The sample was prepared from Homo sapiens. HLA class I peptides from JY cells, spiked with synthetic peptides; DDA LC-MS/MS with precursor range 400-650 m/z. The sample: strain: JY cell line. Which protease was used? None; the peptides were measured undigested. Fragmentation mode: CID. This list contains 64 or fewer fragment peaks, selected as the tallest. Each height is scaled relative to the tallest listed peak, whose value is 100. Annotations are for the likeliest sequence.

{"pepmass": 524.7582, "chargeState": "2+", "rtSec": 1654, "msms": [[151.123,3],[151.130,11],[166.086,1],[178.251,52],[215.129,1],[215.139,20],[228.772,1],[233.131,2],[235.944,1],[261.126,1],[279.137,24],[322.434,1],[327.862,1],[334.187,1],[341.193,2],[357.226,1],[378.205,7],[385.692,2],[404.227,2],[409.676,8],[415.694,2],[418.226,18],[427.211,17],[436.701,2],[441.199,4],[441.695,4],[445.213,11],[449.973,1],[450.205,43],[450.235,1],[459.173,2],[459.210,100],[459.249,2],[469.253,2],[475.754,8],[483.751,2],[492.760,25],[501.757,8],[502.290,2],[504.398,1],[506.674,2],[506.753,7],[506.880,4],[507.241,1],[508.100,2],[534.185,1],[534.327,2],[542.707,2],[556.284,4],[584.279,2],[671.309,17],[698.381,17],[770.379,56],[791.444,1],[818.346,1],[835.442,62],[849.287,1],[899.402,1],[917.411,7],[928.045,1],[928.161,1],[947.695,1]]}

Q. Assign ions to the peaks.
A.
* 279.137 = y2 +M(+15.99)I
* 378.205 = y3 +V
* 341.193 = b3 +SPR
* 469.253 = b4 +Q
* 556.284 = b5 +S
* 671.309 = b6 +D
* 770.379 = b7 +V
* 385.692 = b7(2+)
* 917.411 = b8 +M(+15.99)
* 459.210 = b8(2+)
* 215.139 = y2-64
* 261.126 = y2-18
* 899.402 = b8-18
* 450.205 = b8-18(2+)
* 492.760 = precursor-64(2+)
* 584.279 = internal PRQSD

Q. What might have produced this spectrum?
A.
  SPRQSDVM(+15.99)I (almost certain)

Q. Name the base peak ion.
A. You are looking at b8(2+) at m/z 459.210, which corresponds to the first 8 residues (SPRQSDVM), charge 2+.

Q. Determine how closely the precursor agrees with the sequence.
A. The error is 0.0 ppm relative to the theoretical m/z of 524.7582.